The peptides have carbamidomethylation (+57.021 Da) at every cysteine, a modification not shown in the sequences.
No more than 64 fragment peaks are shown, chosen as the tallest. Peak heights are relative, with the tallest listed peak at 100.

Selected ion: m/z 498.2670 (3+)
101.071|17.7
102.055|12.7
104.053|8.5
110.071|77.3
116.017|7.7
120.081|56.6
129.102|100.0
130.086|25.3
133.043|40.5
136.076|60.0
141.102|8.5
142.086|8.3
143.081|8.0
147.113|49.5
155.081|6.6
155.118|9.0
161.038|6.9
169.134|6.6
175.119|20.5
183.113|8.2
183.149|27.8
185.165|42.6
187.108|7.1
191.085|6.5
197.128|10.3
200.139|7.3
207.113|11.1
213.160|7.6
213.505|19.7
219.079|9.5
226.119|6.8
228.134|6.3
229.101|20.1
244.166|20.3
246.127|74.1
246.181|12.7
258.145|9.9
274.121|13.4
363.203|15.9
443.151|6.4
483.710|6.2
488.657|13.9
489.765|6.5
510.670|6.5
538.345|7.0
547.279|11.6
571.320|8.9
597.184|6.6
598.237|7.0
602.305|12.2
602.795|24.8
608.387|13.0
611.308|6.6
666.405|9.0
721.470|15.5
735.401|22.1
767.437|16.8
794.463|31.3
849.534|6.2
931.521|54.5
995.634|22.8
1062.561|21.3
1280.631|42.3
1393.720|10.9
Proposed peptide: VLSMMHQQHLLR
Est. probability: 0.99
PTMs: none
Error: -0.7 ppm
Bonds covered: 8 of 11
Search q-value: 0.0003
What each peak is:
m/z 101.071: immonium Q
m/z 104.053: immonium M
m/z 110.071: immonium H
m/z 175.119: y1
m/z 185.165: a2
m/z 213.160: b2
m/z 538.345: y4
m/z 666.405: y5
m/z 794.463: y6
m/z 931.521: y7
m/z 1062.561: y8
m/z 1280.631: y10
m/z 1393.720: y11

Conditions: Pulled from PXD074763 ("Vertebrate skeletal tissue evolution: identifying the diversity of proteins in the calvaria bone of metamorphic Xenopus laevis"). The material is from Xenopus laevis. Sample conditions: material: calvaria bone (frontoparietal); time: stage NF60 (metamorphic tadpole). Digestion was done with trypsin. Recorded on Q Exactive HF-X. The software merged each recognised isotope cluster into one peak at charge 1.